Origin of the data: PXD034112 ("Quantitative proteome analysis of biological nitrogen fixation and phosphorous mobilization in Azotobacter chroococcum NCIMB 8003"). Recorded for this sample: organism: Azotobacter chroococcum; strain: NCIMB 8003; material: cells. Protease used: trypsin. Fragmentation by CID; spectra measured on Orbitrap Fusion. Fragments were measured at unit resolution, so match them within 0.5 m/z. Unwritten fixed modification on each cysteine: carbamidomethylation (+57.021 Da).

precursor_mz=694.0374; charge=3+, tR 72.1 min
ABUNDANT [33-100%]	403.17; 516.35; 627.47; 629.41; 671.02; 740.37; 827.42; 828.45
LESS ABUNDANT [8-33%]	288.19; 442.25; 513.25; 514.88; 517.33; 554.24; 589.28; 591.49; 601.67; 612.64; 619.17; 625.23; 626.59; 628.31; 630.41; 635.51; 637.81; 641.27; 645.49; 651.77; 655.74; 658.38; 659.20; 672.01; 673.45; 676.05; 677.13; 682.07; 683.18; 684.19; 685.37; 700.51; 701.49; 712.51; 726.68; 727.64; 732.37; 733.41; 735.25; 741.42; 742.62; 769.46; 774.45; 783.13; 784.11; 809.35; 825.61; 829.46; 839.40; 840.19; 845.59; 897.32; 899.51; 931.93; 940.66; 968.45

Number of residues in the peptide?
Length: 18 residues.

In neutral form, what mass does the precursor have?
Neutral mass = 3 × (m/z − 1.00728) = 2079.090 Da.

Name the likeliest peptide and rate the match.
1. DGKYYLSPEQAQAILDLR (prob. 99%)

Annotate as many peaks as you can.
y2 288.19, y3 403.17, y4 516.35, y5 629.41, y6 700.51, y7 828.45, y8 899.51, y11++ 627.47, y12++ 671.02, b6 740.37, b7 827.42, b10++ 591.49, b14++ 783.13, b15++ 839.40, b7-H2O or y14++ 809.35, y4 iso1 517.33, y5 iso1 630.41, b6 iso1 741.42, y7 iso1 829.46

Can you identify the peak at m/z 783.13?
The ion b14++ gives the peak at m/z 783.13; it corresponds to the first 14 residues (DGKYYLSPEQAQAI), charge 2+.

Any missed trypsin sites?
It contains 1, located after K3.

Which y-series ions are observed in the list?
y2, y3, y4, y5, y6, y7, y8, y11 and y12.

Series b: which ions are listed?
b6, b7, b10, b14 and b15.